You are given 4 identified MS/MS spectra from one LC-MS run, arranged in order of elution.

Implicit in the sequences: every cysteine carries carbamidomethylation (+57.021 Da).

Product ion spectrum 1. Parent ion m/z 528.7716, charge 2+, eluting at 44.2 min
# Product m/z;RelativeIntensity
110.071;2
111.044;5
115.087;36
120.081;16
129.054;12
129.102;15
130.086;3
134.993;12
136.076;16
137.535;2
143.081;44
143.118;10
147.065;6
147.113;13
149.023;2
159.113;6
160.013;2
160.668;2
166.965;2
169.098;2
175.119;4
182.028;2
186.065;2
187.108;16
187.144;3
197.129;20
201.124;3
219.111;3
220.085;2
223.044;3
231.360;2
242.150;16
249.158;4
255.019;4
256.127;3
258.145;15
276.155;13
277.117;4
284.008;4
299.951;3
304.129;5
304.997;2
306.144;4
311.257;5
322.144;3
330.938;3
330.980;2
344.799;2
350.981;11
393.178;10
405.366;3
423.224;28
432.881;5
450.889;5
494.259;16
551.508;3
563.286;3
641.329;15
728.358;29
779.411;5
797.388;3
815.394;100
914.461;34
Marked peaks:
- y_1, 147.113
- y_2, 276.155
- y_3, 423.224
- y_4, 494.259
- y_5, 641.329
- y_6, 728.358
- y_7, 815.394
- y_8, 914.461
- b_2, 143.081
- b_3, 242.150
- b_6, 563.286
- y_1-H2O, 129.102
- y_1-NH3, 130.086
- y_2-H2O, 258.145
- y_7-H2O, 797.388
- a_2, 115.087
- internal-VS-CO, 159.113
- internal-VS-H2O, 169.098
- internal-VS, 187.108
- internal-FA, 219.111
- internal-FE, 277.117
- internal-SFA, 306.144
- internal-SSFA, 393.178
- imm. F, 120.081
Proposed peptide: AAVSSFAFEK
Conf.: 99%
Residues the ladder does not order: none

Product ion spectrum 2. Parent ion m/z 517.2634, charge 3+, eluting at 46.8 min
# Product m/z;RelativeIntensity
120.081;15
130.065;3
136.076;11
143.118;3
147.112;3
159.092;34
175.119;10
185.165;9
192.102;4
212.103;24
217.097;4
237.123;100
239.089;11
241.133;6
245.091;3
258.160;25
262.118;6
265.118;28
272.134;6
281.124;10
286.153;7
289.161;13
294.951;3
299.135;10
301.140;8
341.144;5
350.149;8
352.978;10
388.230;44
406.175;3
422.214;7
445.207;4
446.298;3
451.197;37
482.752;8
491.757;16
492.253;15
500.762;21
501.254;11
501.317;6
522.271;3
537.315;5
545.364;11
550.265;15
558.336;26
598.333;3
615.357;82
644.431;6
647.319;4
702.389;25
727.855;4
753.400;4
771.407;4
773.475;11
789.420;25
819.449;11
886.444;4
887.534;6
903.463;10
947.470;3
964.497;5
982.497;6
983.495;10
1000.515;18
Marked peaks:
- y_1, 175.119
- y_2, 289.161
- y_3, 388.230
- y_4, 501.317
- y_5, 558.336
- y_6, 615.357
- y_7, 702.389
- y_8, 789.420
- y_9, 903.463
- y_10, 1000.515
- y_10 2+, 500.762
- b_2, 265.118
- b_3, 451.197
- b_4, 550.265
- b_5, 647.319
- y_2-NH3, 272.134
- y_6-NH3, 598.333
- y_8-H2O, 771.407
- y_9-NH3, 886.444
- y_10-H2O, 982.497
- y_10-NH3, 983.495
- y_10-H2O 2+, 491.757
- y_10-NH3 2+, 492.253
- a_2, 237.123
- a_4, 522.271
- internal-PN, 212.103
- internal-WV-CO, 258.160
- internal-PNS-H2O, 281.124
- internal-WV, 286.153
- internal-PNS, 299.135
- internal-YW, 350.149
- imm. Y, 136.076
- imm. W, 159.092
Proposed peptide: TYWVPNSSGGLVNR
Conf.: 99%
Residues the ladder does not order: T1-Y2

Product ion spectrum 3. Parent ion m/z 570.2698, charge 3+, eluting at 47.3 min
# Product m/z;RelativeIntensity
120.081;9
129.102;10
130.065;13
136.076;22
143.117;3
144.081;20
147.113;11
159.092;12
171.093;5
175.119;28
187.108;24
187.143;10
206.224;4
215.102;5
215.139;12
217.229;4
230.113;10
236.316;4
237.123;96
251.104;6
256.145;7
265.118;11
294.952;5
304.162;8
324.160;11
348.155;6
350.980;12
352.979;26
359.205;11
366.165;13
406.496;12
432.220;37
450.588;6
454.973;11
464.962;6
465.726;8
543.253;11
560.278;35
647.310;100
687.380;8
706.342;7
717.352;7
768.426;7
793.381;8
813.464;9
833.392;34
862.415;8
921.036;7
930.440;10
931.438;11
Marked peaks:
- y_1, 175.119
- y_2, 304.162
- y_3, 432.220
- y_4, 560.278
- y_5, 647.310
- y_5 2+, 324.160
- y_6, 833.392
- y_7, 930.440
- y_7 2+, 465.726
- b_2, 265.118
- b_3, 366.165
- y_4-NH3, 543.253
- b_3-H2O, 348.155
- a_2, 237.123
- internal-TL-CO, 187.143
- internal-TL, 215.139
- imm. Y, 136.076
- imm. W, 159.092
- y_7 isotope, 931.438
Proposed peptide: TYTLQDGPWSQQER
Conf.: 99%
Residues the ladder does not order: T1-Y2, L4-G7

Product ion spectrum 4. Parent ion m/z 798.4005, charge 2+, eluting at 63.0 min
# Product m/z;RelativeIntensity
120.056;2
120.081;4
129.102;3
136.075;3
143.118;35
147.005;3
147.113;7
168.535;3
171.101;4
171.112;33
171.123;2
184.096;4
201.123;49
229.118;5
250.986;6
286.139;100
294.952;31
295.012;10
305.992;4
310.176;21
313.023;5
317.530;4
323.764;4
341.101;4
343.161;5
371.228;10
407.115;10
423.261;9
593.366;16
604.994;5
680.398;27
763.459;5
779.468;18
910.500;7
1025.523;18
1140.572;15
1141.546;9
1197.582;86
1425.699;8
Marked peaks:
- y_1, 147.113
- y_2, 310.176
- y_3, 423.261
- y_5, 593.366
- y_6, 680.398
- y_7, 779.468
- y_8, 910.500
- y_9, 1025.523
- y_10, 1140.572
- y_11, 1197.582
- y_13, 1425.699
- b_2, 171.112
- b_3, 286.139
- y_1-H2O, 129.102
- a_2, 143.118
- internal-ID-CO, 201.123
- internal-ID, 229.118
- internal-SGLI, 371.228
- imm. Y, 136.075
Proposed peptide: GIDIGDDMVSGLIYK
Conf.: 99%
Residues the ladder does not order: G1-I2, G11-L12

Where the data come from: organism=Homo sapiens. Proteins were proteolysed with trypsin. Precursors were fragmented using HCD.